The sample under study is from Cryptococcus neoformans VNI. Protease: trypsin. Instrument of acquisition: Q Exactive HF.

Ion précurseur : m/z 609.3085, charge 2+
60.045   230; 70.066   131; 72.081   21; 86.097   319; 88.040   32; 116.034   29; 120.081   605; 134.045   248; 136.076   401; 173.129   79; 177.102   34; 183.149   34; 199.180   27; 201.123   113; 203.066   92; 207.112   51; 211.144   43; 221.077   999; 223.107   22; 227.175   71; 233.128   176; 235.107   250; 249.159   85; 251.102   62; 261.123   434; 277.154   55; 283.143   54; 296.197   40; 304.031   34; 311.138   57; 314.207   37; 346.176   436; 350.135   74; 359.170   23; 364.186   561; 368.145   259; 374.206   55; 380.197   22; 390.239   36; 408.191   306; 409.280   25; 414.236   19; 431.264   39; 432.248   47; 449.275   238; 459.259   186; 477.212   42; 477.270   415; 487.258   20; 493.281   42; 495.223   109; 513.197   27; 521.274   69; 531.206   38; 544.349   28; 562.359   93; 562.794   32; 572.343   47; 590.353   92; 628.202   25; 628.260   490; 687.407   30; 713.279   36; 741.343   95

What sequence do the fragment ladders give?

The precursor ion (m/z 609.3085, charge 2+) has a neutral mass of 1216.602 Da.

y ladder, starting at 19.018 for water plus a proton, read from the C-terminus:
y1 134.045: +115.027 = D
y2 221.077: +87.032 = S
y3 368.145: +147.068 = F
y4 531.206: +163.061 = Y
y5 628.260: +97.054 = P
y6 741.343: +113.083 = L/I
End of the y ladder to MH+: 476.27 = a gap, not read here

b series | from N-terminus | start H+ (1.007):
b2 201.123: +200.116 = a gap that may be L/I + S, or T + V (this step gives no order)
b3 364.186: +163.063 = Y
b4 477.270: +113.084 = L/I
b5 590.353: +113.083 = L/I
b6 687.407: +97.054 = P

What the steps support is [200.116 Da]YLLPYFSD; they leave the rest open. L is written for L/I.

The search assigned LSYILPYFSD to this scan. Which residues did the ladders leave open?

- LS: calculated 200.116, observed 200.116
The peptide's calculated mass is 1216.602 Da.

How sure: 0.99
Fragment matches:
134.045: y1
221.077: y2
368.145: y3
531.206: y4
628.260: y5
741.343: y6
201.123: b2
364.186: b3
477.270: b4
590.353: b5
687.407: b6
116.034: y1-H2O
203.066: y2-H2O
350.135: y3-H2O
513.197: y4-H2O
346.176: b3-H2O
459.259: b4-H2O
572.343: b5-H2O
173.129: a2
449.275: a4
562.359: a5
183.149: int(LP-CO)
199.180: int(IL-CO)
207.112: int(FS-CO)
211.144: int(LP)
223.107: int(SY-CO)
227.175: int(IL)
233.128: int(PY-CO)
235.107: int(FS)
249.159: int(YI-CO)
251.102: int(SY)
261.123: int(PY)
277.154: int(YI)
283.143: int(YF-CO)
311.138: int(YF)
374.206: int(LPY)
390.239: int(YIL)
408.191: int(PYF)
495.223: int(PYFS)
521.274: int(LPYF)
60.045: immonium S
70.066: immonium P
86.097: immonium L/I
88.040: immonium D
120.081: immonium F
136.076: immonium Y